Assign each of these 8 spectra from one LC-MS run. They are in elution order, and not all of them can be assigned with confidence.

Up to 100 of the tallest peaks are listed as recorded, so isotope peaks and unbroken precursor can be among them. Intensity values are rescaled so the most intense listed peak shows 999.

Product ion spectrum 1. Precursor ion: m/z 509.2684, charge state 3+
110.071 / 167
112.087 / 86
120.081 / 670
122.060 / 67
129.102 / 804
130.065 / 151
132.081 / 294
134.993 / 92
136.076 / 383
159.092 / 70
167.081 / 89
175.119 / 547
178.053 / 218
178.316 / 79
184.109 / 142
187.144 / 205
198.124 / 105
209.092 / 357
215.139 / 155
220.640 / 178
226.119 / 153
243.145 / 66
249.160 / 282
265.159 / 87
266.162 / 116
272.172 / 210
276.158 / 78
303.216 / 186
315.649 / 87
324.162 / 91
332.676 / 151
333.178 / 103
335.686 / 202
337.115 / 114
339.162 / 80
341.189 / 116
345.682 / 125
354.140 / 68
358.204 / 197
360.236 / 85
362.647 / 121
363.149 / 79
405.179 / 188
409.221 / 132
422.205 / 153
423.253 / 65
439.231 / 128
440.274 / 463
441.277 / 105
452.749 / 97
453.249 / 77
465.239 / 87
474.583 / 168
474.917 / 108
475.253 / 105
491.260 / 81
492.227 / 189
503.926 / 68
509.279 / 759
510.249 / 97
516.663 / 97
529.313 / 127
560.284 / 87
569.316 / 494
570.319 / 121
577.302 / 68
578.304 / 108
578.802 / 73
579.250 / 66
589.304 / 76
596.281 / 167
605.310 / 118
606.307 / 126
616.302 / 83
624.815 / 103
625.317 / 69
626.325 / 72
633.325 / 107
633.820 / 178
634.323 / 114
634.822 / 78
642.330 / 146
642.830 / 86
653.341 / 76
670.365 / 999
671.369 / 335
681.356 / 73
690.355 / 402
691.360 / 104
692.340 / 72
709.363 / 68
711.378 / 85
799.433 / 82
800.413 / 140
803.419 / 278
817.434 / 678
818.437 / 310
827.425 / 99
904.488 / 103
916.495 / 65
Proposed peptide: NKQD[-18.0106]QLFTEHKR
Conf.: 85%
Competing matches: something else 15%
Molecular formula: C66H104N22O20 | Monoisotopic mass: 1524.7797 Da | Precursor error: +2.4 ppm | Share of listed intensity explained: 44% | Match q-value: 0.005 | Organism: Homo sapiens | Observed mass: 1524.783 Da | Stretches of unproven order: N1-K2, D4-Q5
Explained peaks: y5 = 670.365 | y6 = 817.434 | immonium F = 120.081 | y1 = 175.119 | y4 = 569.316 | y3 = 440.274 | y5 M+1 = 671.369 | y6 M+1 = 818.437 | y5^2 = 335.686 | y2 = 303.216 | y10-17^2 = 633.820 | y3^2 = 220.640 | b5 = 596.281 | immonium H = 110.071 | b2-17 = 226.119 | y10^2 = 642.330 | y6-17 = 800.413 | y6^2 = 409.221 | y4 M+1 = 570.319 | int. HK = 266.162 | y10-17^2 M+1 = 634.323 | y9^2 = 578.304 | y10-18^2 = 633.325 | y3 M+1 = 441.277 | y10^2 M+1 = 642.830 | immonium R-17 = 112.087 | y10-17^2 M+2 = 634.822 | y4-18^2 = 276.158 | y5-17 = 653.341 | y9^2 M+1 = 578.802 | b6-17 = 692.340 | int. QD[-18.0106]Q = 354.140 | b6 = 709.363 | b2 = 243.145 | b5-17 = 579.250 | y3-17 = 423.253

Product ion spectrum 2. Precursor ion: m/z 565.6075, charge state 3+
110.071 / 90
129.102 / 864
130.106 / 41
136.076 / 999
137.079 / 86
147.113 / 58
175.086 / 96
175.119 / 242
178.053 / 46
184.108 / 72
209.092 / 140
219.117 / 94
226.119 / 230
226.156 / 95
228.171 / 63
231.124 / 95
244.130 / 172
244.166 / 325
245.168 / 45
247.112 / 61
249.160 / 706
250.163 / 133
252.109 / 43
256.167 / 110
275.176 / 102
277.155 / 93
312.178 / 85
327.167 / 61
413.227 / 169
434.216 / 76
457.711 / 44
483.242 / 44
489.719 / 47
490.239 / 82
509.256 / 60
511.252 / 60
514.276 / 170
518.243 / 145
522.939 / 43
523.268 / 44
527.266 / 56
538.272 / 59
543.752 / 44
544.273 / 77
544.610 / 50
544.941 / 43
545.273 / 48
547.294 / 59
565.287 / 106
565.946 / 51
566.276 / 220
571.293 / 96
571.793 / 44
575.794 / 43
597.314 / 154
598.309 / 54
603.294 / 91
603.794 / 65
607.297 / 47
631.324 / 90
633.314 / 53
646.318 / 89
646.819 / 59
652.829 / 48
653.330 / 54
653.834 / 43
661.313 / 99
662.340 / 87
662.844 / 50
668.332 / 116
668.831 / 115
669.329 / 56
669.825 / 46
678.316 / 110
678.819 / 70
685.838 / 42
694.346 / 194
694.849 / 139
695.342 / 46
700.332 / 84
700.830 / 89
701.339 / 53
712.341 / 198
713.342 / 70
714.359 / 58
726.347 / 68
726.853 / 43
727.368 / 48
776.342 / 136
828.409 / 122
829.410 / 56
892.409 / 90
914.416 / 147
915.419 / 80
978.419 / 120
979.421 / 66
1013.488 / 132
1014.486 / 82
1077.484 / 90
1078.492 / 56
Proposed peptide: DKM[+15.9949]VKVWDM[+31.9898]TTHR
Conf.: 55%
Competing matches: DKM[+15.9949]VKVW[+31.9898]DMTTHR 35%
Organism: Homo sapiens | Observed mass: 1693.801 Da
Explained peaks (best match): y1 = 175.119 | b2-18 = 226.119 | y11-64^2 = 694.346 | b2 = 244.130 | y4 = 514.276 | y3 = 413.227 | y11-64^2 M+1 = 694.849 | y7 = 978.419 | y9^2 = 603.294 | y8 = 1077.484 | immonium H = 110.071 | y2 = 312.178 | b4 = 490.239 | precursor-64^3 = 544.273 | y11^2 = 726.347 | y7 M+1 = 979.421 | y9^2 M+1 = 603.794 | b3-64 = 327.167 | y8 M+1 = 1078.492 | y12^3 = 527.266 | y10^2 M+1 = 653.330 | precursor-64^3 M+1 = 544.610 | precursor-64^3 M+3 = 545.273 | y10^2 = 652.829 | y7^2 = 489.719 | precursor-64^3 M+2 = 544.941 | y10^2 M+2 = 653.834 | y11^2 M+1 = 726.853

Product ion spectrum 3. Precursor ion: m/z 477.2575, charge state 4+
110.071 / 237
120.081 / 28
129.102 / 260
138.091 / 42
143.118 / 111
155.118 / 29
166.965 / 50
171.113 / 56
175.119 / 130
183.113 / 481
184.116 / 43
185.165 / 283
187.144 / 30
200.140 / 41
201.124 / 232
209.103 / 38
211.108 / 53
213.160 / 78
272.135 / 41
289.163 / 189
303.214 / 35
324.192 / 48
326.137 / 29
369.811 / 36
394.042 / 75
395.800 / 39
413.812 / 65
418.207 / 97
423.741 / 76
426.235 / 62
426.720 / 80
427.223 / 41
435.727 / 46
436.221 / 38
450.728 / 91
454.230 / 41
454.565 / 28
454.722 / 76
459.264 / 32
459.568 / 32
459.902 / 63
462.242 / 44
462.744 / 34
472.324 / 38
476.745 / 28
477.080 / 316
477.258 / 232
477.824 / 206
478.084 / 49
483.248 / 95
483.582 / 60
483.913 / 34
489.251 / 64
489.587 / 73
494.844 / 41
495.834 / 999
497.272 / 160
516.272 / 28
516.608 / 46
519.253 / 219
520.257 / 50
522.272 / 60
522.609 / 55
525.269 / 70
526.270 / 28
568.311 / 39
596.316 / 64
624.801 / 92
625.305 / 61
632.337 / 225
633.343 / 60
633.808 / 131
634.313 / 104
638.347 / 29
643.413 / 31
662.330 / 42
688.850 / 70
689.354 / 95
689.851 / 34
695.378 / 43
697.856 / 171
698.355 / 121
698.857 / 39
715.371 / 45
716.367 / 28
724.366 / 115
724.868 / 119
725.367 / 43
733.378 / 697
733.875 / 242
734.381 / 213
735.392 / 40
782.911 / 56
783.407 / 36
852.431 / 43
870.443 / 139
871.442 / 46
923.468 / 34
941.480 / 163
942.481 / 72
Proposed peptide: unknown
Observed mass: 1905.001 Da

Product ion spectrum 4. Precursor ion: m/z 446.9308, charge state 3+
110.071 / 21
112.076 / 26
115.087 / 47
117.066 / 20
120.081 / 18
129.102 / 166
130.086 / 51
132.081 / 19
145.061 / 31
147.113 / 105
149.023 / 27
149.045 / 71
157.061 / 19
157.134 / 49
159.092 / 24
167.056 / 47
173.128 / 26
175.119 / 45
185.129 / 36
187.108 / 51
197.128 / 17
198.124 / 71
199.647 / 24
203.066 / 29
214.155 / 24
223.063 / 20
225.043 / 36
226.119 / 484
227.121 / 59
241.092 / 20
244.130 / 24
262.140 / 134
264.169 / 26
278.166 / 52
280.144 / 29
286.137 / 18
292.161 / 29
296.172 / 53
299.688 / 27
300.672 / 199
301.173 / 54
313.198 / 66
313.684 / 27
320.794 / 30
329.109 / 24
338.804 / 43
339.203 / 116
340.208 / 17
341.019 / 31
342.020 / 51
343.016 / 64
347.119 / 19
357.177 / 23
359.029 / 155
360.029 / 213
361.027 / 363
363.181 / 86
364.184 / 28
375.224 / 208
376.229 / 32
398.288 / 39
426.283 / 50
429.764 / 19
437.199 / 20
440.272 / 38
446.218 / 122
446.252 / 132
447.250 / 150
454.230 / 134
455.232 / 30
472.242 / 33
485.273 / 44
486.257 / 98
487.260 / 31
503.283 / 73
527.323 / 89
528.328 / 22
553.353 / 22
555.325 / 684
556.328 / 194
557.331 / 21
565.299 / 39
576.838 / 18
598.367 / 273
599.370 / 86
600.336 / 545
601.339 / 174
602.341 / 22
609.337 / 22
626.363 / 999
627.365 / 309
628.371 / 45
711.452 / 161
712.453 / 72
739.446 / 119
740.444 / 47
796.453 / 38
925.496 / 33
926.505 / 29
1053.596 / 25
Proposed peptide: K[+27.9949]RIEAIPQIDK
Conf.: 85%
Competing matches: something else 15%
Molecular formula: C59H103N17O18 | Monoisotopic mass: 1337.7667 Da | Precursor error: +2.9 ppm | Share of listed intensity explained: 70% | Organism: Schistosoma japonicum | Observed mass: 1337.771 Da | Stretches of unproven order: K1-R2
Explained peaks: b5 = 626.363 | b4 = 555.325 | y5 = 600.336 | int. PQ = 226.119 | b5 M+1 = 627.365 | a5 = 598.367 | y3 = 375.224 | y5^2 = 300.672 | b4 M+1 = 556.328 | y5 M+1 = 601.339 | a1 = 129.102 | a6 = 711.452 | y2 = 262.140 | int. PQID = 454.230 | b6 = 739.446 | int. IPQ = 339.203 | y1 = 147.113 | y4-17 = 486.257 | a5 M+1 = 599.370 | y4 = 503.283 | a6 M+1 = 712.453 | int. PQ-28 = 198.124 | b2 = 313.198 | int. PQ M+1 = 227.121 | y5^2 M+1 = 301.173 | b2-17 = 296.172 | b4^2 = 278.166 | y1-17 = 130.086 | b3 = 426.283 | int. AI-28 = 157.134 | b6 M+1 = 740.444 | b5 M+2 = 628.371 | y4-18 = 485.273 | a3 = 398.288 | int. AI = 185.129 | y3 M+1 = 376.229 | y4-17 M+1 = 487.260 | int. PQID M+1 = 455.232 | y5-17^2 = 292.161 | b5^2 = 313.684 | y2-18 = 244.130 | int. QID = 357.177 | y5 M+2 = 602.341 | b5-17 = 609.337 | b4 M+2 = 557.331 | int. IPQ M+1 = 340.208

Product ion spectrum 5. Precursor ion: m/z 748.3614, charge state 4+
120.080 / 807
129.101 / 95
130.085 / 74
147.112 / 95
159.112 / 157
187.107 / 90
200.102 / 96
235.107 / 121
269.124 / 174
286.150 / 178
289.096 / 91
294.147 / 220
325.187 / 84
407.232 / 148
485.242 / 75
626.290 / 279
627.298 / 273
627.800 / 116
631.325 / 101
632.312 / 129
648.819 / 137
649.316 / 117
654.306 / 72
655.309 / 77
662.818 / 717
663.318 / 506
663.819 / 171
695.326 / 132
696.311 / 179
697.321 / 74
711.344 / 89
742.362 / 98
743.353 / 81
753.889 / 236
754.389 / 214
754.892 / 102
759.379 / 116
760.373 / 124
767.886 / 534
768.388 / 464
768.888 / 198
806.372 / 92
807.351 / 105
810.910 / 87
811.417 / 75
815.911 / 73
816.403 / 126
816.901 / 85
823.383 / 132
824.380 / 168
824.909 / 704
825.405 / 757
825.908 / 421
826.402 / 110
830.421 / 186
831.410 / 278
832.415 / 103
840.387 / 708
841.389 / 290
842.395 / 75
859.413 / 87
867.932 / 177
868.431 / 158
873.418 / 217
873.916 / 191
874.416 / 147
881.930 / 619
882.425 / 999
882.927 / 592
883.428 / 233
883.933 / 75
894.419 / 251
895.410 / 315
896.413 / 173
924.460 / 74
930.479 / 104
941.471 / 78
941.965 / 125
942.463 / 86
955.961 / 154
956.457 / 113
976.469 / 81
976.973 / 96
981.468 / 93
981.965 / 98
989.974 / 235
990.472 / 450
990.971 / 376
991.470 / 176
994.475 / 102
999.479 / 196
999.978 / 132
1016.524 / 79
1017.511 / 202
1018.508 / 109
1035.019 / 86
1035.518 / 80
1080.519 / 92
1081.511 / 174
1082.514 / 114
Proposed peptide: ERPQDVDQREAPLNN[+0.9840]FSVAQC[+57.0215]QLM[+15.9949]K
Conf.: 85%
Competing matches: something else 15%
Molecular formula: C124H200N38O44S2 | Monoisotopic mass: 2989.4022 Da | Precursor error: +4.8 ppm | Share of listed intensity explained: 69% | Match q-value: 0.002 | Organism: Homo sapiens | Observed mass: 2989.416 Da | Stretches of unproven order: E1-R2, P3-D5, V6-D7, Q8-A11, C21-Q22
Explained peaks: b15^2 = 882.425 | immonium F = 120.080 | b14^2 M+1 = 825.405 | b11^2 = 662.818 | b7 = 840.387 | b14^2 = 824.909 | b15^2 M+1 = 882.927 | b13^2 = 767.886 | b11^2 M+1 = 663.318 | b13^2 M+1 = 768.388 | b17-18^2 = 990.472 | b14^2 M+2 = 825.908 | b17-18^2 M+1 = 990.971 | b7 M+1 = 841.389 | b5 = 626.290 | y7 = 894.419 | b15^2 M+2 = 883.428 | y2 = 294.147 | b15-18^2 = 873.418 | b13^2 M+2 = 768.888 | b17^2 = 999.479 | b15-18^2 M+1 = 873.916 | y7-64 = 830.421 | b2 = 286.150 | b17-18^2 M+2 = 991.470 | b2-17 = 269.124 | b11^2 M+2 = 663.819 | int. SV-28 = 159.112 | b16^2 = 955.961 | y3 = 407.232 | b15-18^2 M+2 = 874.416 | y5 = 695.326 | b17^2 M+1 = 999.978 | y6 = 823.383 | b14-17^2 = 816.403 | int. FS = 235.107 | b13-17^2 = 759.379 | b16^2 M+1 = 956.457 | b14^2 M+3 = 826.402 | y5-64 = 631.325 | int. AQ = 200.102 | y1 = 147.112 | y1-18 = 129.101 | y9 = 1080.519 | y6-17 = 806.372 | int. QC[+57.0215] = 289.096 | int. SV = 187.107 | b12^2 = 711.344 | b14-17^2 M+1 = 816.901 | int. PLN = 325.187 | y8-17 = 976.469 | y9-64 = 1016.524 | b15^2 M+3 = 883.933 | b7 M+2 = 842.395 | y1-17 = 130.085 | b14-18^2 = 815.911 | b11-17^2 = 654.306

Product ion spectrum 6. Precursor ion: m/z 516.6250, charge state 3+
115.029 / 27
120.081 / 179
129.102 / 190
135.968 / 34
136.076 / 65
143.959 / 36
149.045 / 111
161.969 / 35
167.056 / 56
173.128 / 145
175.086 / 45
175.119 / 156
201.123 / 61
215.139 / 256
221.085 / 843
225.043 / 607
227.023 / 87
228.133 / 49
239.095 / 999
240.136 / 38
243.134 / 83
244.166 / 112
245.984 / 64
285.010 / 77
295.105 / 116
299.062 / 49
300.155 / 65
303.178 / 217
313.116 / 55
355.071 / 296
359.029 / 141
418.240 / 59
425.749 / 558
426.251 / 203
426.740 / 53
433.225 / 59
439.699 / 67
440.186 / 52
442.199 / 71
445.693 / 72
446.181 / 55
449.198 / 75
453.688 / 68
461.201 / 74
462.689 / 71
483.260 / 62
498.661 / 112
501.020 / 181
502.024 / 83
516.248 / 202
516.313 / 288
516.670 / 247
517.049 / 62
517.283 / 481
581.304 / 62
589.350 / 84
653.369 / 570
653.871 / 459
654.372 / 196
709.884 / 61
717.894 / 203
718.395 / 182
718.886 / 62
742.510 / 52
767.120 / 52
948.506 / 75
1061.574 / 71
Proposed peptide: LEGAVLDIRYGVSR
Conf.: 99%
Competing matches: -
Molecular formula: C68H114N20O21 | Monoisotopic mass: 1546.8467 Da | Precursor error: +4.1 ppm | Share of listed intensity explained: 31% | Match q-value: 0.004 | Organism: Schistosoma japonicum | Observed mass: 1546.853 Da | Stretches of unproven order: A4-L6, I8-R9, G11-S13
Explained peaks: y12^2 = 653.369 | y7^2 = 425.749 | y12^2 M+1 = 653.871 | a2 = 215.139 | y13^2 = 717.894 | y7^2 M+1 = 426.251 | y12^2 M+2 = 654.372 | y13^2 M+1 = 718.395 | y1 = 175.119 | b2 = 243.134 | y9-17 = 1061.574 | b3 = 300.155 | immonium Y = 136.076 | y5 = 581.304 | y8^2 = 483.260 | y4 = 418.240 | int. GAV = 228.133

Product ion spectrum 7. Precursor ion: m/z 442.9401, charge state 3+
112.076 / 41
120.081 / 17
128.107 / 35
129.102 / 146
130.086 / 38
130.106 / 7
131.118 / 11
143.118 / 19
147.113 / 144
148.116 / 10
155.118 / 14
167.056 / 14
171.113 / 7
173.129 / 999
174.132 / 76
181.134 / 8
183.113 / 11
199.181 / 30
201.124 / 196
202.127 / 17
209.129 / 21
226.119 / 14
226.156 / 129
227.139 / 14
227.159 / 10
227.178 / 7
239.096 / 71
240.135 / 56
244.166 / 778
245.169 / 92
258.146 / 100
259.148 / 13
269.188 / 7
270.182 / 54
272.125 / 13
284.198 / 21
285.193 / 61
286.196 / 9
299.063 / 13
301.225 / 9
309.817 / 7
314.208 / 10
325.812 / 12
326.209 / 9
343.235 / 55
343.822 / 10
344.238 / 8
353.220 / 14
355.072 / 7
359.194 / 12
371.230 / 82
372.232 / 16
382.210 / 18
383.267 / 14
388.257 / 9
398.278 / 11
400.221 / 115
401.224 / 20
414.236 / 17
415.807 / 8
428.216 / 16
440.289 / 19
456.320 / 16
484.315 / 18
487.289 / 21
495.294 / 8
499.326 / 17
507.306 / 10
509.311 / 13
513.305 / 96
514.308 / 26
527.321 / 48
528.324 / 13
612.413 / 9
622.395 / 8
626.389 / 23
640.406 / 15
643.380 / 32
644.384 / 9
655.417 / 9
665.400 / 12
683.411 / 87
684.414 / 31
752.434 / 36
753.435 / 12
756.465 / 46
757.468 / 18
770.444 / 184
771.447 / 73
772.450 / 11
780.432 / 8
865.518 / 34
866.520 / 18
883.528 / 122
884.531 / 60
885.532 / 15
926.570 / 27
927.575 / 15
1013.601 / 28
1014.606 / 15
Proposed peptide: SLLSGLLK[+27.9949]KDPK
Conf.: 70%
Competing matches: SLLSGLLKK[+27.9949]DPK 20%
Organism: Homo sapiens | Observed mass: 1325.798 Da
Explained peaks (best match): a2 = 173.129 | y2 = 244.166 | b2 = 201.124 | y1-18 = 129.102 | y1 = 147.113 | y2-18 = 226.156 | int. K[+27.9949]KD = 400.221 | int. LSG = 258.146 | int. LK[+27.9949]KD = 513.305 | y2 M+1 = 245.169 | int. LLSG = 371.230 | a2 M+1 = 174.132 | int. K[+27.9949]K = 285.193 | int. LSG-18 = 240.135 | int. LK[+27.9949] = 270.182 | y6 = 756.465 | y1-17 = 130.086 | y5 = 643.380 | int. LL-28 = 199.181 | y9 = 1013.601 | y8 = 926.570 | int. LK[+27.9949]KD M+1 = 514.308 | y4 = 487.289 | int. GLL = 284.198 | int. K[+27.9949]KD M+1 = 401.224 | int. GLLK[+27.9949] = 440.289 | int. GL-28 = 143.118 | y6 M+1 = 757.468 | b2 M+1 = 202.127 | int. LLSG M+1 = 372.232 | y9 M+1 = 1014.606 | y8 M+1 = 927.575 | y2-17 = 227.139 | int. LLK[+27.9949] = 383.267 | int. LSG M+1 = 259.148 | y3 = 359.194 | int. LK[+27.9949]K = 398.278 | b2-18 = 183.113 | y9^2 = 507.306 | y2-18 M+1 = 227.159 | y1 M+1 = 148.116 | b3 = 314.208 | y5 M+1 = 644.384 | int. K[+27.9949]K M+1 = 286.196 | int. GL = 171.113 | y1-18 M+1 = 130.106 | int. LL = 227.178

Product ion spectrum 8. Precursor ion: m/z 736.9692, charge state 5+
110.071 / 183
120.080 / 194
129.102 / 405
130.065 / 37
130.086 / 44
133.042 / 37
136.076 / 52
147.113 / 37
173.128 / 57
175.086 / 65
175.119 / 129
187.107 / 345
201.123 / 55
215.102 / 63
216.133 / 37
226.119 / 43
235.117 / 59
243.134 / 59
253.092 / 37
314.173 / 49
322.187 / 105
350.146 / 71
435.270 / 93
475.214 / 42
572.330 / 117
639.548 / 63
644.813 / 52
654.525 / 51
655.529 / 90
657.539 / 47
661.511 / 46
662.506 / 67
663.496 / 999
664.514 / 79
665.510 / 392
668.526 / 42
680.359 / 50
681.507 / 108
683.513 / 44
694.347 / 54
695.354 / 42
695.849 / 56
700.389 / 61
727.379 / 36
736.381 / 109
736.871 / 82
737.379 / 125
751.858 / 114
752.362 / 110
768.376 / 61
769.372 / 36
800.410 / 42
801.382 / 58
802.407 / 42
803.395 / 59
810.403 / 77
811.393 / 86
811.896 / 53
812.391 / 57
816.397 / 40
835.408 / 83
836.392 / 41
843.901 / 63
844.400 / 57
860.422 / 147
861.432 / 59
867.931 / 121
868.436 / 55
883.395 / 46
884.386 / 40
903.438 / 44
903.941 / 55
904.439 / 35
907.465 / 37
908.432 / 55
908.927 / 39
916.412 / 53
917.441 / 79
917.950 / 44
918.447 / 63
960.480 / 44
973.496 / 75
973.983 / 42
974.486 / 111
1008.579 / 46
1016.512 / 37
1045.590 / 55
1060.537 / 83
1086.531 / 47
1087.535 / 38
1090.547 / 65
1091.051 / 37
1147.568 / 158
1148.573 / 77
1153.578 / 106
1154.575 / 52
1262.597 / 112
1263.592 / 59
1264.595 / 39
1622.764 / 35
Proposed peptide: DVTTGIAW[+15.9949]RHPHDPSFLLSGSKDSSLC[+57.0215]QHLFR
Conf.: 65%
Competing matches: something else 35%
Observed mass: 3679.810 Da
Explained peaks: a2 = 187.107 | immonium F = 120.080 | immonium H = 110.071 | y9 = 1147.568 | b8 = 860.422 | y1 = 175.119 | y15^2 = 867.931 | y4 = 572.330 | b13^2 = 751.858 | y10 = 1262.597 | b13^2 M+1 = 752.362 | b10 = 1153.578 | y2 = 322.187 | y3 = 435.270 | y14^2 = 811.393 | y8 = 1060.537 | b16^2 = 917.441 | y9 M+1 = 1148.573 | y7 = 973.496 | int. PHD = 350.146 | b2 = 215.102 | b16^2 M+2 = 918.447 | b15^2 = 843.901 | y5 = 700.389 | b8 M+1 = 861.432 | y10 M+1 = 1263.592 | y14^2 M+2 = 812.391 | b15^2 M+1 = 844.400 | y11^2 = 695.849 | b16-18^2 = 908.432 | y15^2 M+1 = 868.436 | b12^2 = 694.347 | y14^2 M+1 = 811.896 | b10 M+1 = 1154.575 | b16^2 M+1 = 917.950 | b25^3 = 903.438 | b17^2 = 973.983 | b16-18^2 M+1 = 908.927 | y10 M+2 = 1264.595 | immonium C(cam) = 133.042 | b9 = 1016.512

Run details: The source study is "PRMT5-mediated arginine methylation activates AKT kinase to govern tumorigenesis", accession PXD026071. Species of origin: Homo sapiens. Recorded for this sample: strain: HEK293T; material: cells; genotype: HA-AKT1 overexpression; time: 48 h post transfection; extract: HA immunoprecipitation, AKT1 gel band. The digestion used trypsin. Fragmentation: HCD; instrument: Orbitrap Fusion Lumos.